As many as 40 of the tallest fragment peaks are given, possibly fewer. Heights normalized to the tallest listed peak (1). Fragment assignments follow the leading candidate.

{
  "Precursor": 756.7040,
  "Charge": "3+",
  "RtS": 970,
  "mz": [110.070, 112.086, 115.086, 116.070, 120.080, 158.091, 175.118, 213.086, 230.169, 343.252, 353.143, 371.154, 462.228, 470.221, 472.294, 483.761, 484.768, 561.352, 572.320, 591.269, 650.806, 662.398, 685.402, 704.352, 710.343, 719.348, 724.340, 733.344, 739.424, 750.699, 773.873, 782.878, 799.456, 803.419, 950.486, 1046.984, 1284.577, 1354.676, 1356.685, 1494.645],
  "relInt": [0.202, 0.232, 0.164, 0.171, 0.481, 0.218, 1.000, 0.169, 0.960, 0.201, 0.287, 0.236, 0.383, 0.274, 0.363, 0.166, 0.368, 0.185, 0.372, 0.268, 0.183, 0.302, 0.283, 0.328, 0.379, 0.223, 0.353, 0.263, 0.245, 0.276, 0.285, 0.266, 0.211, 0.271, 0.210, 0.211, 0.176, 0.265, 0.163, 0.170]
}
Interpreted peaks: 175.118 -> y1, 462.228 -> y4, 591.269 -> y5, 704.352 -> y6, 803.419 -> y7, 950.486 -> y8, 1284.577 -> y11, 343.252 -> b1, 472.294 -> b2, 733.344 -> b10++, 782.878 -> b11++, 158.091 -> y1-NH3, 1494.645 -> y13-H2O, 739.424 -> b4-NH3, 483.761 -> b6-H2O++, 650.806 -> b9-H2O++, 724.340 -> b10-H2O++, 773.873 -> b11-H2O++, 750.699 -> precursor-H2O+++, 112.086 -> R-NH3 immonium, 120.080 -> F immonium, 230.169 -> whole tag
Rank 1: (+229.16)-IEQRP(+15.99)DC(+57.02)SSFVIESAER
Reliability: 0.65
Competing matches: n/a
Neutral mass: 2267.090 Da

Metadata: Peptides were generated by digestion with trypsin. The experiment used HCD for fragmentation.